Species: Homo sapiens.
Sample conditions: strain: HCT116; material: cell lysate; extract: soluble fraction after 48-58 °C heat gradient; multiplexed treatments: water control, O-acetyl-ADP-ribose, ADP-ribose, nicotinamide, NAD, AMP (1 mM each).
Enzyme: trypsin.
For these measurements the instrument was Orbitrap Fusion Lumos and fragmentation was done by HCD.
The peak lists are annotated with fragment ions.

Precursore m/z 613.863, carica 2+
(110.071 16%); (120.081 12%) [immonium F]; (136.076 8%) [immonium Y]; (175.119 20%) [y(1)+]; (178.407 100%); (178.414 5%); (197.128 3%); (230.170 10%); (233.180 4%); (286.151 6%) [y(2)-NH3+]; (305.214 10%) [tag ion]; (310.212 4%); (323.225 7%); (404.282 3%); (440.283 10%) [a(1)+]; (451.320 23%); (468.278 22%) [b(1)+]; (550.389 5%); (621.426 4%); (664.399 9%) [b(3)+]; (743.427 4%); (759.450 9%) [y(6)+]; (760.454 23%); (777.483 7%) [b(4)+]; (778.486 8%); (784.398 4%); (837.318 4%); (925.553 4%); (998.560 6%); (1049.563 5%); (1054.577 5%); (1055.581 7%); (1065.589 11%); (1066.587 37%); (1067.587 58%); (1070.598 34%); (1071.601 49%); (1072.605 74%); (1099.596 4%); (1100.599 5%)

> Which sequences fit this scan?
[TMTpro]-YPVLFQR
Est. probability: 95%

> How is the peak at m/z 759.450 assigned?
Identity of m/z 759.450: y(6)+ - the last 6 residues (PVLFQR), charge 1+.